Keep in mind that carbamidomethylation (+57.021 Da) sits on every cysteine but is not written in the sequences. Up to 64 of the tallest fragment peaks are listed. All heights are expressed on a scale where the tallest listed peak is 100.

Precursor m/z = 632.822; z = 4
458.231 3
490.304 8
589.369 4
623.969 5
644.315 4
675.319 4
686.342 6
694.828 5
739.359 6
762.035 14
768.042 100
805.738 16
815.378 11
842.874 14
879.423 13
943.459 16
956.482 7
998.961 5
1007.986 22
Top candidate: IISSIEQKEESRGN[Deamidated]DDHVTTIR [fairly high, 85%]
Modified residues: deamidation on N14
Theoretical neutral mass: 2527.2514 Da
Neutral mass: 2527.259 Da
Order not shown by the fragments: S3-I5, S11-N14, D15-H17, T19-R22
Identified fragments: 768.042 is y20^3+, 1007.986 is y17^2+, 943.459 is y16^2+, 805.738 is y21^3+, 879.423 is y15^2+, 815.378 is y14^2+, 490.304 is y4, 956.482 is y8, 686.342 is y12^2+, 998.961 is y17-18^2+, 589.369 is y5, 458.231 is int. SIEQ

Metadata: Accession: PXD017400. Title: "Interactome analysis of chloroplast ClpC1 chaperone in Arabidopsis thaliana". Organism(s): Arabidopsis thaliana. Recorded for this sample: material: rosette leaf, StrepTactin affinity eluate. The proteins underwent trypsin digestion. Instrument for these spectra: Q Exactive.